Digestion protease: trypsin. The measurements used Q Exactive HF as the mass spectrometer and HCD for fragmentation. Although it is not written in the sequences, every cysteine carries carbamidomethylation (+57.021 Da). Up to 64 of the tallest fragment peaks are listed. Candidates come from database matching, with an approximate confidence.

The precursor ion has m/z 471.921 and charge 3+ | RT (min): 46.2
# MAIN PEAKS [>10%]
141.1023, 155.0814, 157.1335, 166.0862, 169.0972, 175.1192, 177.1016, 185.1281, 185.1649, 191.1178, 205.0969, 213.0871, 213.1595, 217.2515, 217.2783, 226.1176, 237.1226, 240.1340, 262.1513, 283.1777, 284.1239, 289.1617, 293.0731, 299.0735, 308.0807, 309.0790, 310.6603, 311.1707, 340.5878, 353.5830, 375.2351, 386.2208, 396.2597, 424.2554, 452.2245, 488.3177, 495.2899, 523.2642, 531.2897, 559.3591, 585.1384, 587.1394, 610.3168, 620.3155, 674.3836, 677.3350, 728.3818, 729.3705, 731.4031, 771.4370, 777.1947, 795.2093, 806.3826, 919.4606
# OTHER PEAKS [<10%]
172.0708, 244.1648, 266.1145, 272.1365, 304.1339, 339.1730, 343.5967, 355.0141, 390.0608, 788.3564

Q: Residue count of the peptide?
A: Residue count: 14.

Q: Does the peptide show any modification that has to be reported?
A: Negative.

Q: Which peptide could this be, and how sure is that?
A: ALPAAAIEGPAYNR
Reliability: very strong
Other contenders: none in contention

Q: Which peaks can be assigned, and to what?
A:
175.1192	y_1
289.1617	y_2
452.2245	y_3
523.2642	y_4
620.3155	y_5
310.6603	y_5^2+
677.3350	y_6
339.1730	y_6^2+
806.3826	y_7
919.4606	y_8
185.1281	b_2
424.2554	b_5
495.2899	b_6
272.1365	y_2-17
157.1335	a_2
396.2597	a_5
226.1176	GPA internal
240.1340	PAA internal
266.1145	EGP-18 internal
284.1239	EGP internal
311.1707	PAAA internal

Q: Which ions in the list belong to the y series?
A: y1, y2, y3, y4, y5, y6, y7 and y8.

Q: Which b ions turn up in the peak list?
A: b2, b5 and b6.